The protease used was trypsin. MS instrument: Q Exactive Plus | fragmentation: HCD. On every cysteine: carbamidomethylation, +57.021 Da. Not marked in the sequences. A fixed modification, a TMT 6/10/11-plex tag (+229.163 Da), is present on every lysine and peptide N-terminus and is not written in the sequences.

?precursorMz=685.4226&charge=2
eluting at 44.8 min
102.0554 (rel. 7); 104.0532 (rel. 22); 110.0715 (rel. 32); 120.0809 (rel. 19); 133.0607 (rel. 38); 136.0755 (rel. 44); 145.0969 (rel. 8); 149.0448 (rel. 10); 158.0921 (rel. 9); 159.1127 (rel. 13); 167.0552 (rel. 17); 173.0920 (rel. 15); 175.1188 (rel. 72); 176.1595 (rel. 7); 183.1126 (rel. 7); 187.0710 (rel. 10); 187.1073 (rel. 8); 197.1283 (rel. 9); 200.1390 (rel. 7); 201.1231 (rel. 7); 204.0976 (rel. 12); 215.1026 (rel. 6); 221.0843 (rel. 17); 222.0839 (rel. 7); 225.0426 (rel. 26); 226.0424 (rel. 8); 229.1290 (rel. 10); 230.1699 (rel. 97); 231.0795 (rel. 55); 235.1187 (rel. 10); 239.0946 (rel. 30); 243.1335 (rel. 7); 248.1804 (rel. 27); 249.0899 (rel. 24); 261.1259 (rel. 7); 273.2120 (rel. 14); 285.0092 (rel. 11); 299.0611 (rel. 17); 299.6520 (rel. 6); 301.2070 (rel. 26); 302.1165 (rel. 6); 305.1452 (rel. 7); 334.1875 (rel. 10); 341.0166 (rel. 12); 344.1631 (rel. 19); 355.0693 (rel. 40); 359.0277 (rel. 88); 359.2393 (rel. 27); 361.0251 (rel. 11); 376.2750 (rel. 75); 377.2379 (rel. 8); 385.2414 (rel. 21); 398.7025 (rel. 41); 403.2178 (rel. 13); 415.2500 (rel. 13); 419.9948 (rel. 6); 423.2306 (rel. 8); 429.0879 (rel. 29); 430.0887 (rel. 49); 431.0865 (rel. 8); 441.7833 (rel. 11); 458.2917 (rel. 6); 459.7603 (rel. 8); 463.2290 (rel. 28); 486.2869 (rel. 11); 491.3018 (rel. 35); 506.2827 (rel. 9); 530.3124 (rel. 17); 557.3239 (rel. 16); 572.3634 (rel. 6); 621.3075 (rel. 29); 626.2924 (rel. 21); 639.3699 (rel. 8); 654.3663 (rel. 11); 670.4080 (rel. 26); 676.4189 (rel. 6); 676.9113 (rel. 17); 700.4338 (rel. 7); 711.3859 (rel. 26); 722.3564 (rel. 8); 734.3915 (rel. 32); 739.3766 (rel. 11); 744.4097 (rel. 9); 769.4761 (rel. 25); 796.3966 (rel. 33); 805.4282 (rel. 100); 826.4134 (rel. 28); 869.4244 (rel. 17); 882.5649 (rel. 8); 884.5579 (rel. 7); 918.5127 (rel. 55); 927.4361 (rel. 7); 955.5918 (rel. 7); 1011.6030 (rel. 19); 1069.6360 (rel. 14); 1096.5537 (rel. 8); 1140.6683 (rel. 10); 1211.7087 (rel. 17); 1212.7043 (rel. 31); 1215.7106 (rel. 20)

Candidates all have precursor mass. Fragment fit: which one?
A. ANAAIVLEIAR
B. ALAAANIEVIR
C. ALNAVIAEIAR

Candidate A, ANAAIVLEIAR. How many b and y ions does each candidate match? 14 for A, 3 for B and 6 for C.

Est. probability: 99%
Identified fragments: 175.1188 y(1) +R | 359.2393 y(3) +IA | 700.4338 y(6) +VLE | 884.5579 y(8) +AI | 955.5918 y(9) +A | 1069.6360 y(10) +N | 301.2070 b(1) +A | 415.2500 b(2) +N | 486.2869 b(3) +A | 557.3239 b(4) +A | 670.4080 b(5) +I | 769.4761 b(6) +V | 882.5649 b(7) +L | 1011.6030 b(8) +E | 158.0921 y(1)-NH3 | 229.1290 y(2)-NH3 | 273.2120 a(1) | 458.2917 a(3) | 676.4189 prec-H2O(2+) | 676.9113 prec-NH3(2+) | 102.0554 E immonium | 230.1699 intact tag